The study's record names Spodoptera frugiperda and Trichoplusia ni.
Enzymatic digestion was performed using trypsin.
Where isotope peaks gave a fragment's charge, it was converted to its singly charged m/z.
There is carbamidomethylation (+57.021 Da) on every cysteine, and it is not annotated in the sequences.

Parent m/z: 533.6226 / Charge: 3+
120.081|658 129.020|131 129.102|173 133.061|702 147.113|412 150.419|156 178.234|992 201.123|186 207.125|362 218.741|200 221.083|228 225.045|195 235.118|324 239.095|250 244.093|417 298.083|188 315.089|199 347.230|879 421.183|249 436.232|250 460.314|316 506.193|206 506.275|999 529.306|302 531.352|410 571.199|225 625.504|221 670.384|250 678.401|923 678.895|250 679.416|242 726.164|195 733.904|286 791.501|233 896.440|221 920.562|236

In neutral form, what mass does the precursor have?
Neutral mass = 3 × (m/z − 1.00728) = 1597.846 Da.

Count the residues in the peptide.
Peptide length = 14 residues.

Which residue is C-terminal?
The residue is lysine (K).

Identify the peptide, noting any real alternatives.
- DQNLAHELFAISLK: 99%

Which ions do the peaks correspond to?
imm(F) = 120.08 | y1-18 = 129.10 | y1 = 147.11 | IS internal = 201.12 | b2 = 244.09 | y3 = 347.23 | NLAH internal = 436.23 | y4 = 460.31 | y9^2 = 529.31 | y5 = 531.35 | y13-17^2 = 733.90 | y7 = 791.50

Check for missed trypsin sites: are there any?
There are none.

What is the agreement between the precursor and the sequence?
The theoretical m/z is 533.6227, which gives an error of -0.3 ppm.